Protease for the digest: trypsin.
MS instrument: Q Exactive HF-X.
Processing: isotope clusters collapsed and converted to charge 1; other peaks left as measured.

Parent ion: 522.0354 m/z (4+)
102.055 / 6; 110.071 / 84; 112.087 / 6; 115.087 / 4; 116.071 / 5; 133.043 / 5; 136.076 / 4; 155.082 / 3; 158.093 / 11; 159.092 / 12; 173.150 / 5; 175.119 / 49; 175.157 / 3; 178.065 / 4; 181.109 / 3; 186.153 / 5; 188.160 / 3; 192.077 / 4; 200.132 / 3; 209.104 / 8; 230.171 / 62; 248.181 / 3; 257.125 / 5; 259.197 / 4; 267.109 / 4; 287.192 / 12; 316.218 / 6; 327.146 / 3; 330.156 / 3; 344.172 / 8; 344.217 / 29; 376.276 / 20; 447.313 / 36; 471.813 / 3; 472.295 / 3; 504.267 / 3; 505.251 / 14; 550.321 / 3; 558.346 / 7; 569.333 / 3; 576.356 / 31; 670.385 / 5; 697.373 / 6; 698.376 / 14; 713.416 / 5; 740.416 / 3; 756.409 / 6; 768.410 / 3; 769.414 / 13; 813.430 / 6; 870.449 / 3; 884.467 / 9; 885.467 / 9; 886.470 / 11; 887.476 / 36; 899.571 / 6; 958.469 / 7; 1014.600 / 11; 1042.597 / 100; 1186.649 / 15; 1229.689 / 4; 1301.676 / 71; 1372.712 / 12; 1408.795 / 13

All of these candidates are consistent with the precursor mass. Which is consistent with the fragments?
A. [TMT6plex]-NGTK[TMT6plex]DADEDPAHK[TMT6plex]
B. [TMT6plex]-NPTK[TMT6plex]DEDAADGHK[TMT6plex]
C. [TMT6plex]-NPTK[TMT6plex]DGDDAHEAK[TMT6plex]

Selected: C, [TMT6plex]-NPTK[TMT6plex]DGDDAHEAK[TMT6plex]. Looking at matched b and y ions, we get 2 for A, 5 for B and 10 for C.

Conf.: confident, 99%
Ions assigned: {"immonium E": 102.055, "immonium H": 110.071, "cleaved tag": 230.171, "a(1)": 316.218, "b(1)": 344.217, "y(1)": 376.276, "y(2)": 447.313, "y(3)-H2O": 558.346, "y(3)": 576.356, "y(4)": 713.416, "b(4)": 899.571, "b(5)": 1014.600, "b(7)": 1186.649, "b(8)": 1301.676, "b(9)": 1372.712}